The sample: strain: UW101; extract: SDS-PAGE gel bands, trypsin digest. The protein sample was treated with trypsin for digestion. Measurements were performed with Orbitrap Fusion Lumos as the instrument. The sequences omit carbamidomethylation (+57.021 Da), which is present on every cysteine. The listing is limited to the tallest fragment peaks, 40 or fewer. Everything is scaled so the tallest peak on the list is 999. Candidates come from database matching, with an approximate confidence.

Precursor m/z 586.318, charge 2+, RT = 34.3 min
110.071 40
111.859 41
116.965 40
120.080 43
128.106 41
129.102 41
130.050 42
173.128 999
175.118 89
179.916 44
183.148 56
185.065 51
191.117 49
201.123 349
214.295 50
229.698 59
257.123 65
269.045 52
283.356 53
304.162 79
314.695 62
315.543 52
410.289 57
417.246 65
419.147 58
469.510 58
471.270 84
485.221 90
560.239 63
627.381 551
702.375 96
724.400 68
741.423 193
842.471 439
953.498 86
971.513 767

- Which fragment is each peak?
  - y1, 175.118
- y2, 304.162
- y3, 417.246
- y5, 627.381
- y6, 741.423
- y7, 842.471
- y8, 971.513
- b2, 201.123
- y6-NH3, 724.400
- y8-H2O, 953.498
- a2, 173.128

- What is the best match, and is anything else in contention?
  - SIETNPLLER (prob. 99%)

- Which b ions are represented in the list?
  b2.

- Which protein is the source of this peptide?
  Aromatic amino acid hydroxylase (Fjoh_1902, A5FIM7), residues 4 to 13.

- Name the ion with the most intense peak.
  m/z 173.128, ion a2, the first 2 residues (SI), charge 1+, minus CO.

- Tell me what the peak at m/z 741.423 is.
  Ion y6 is the peak at m/z 741.423: the last 6 residues (NPLLER), charge 1+.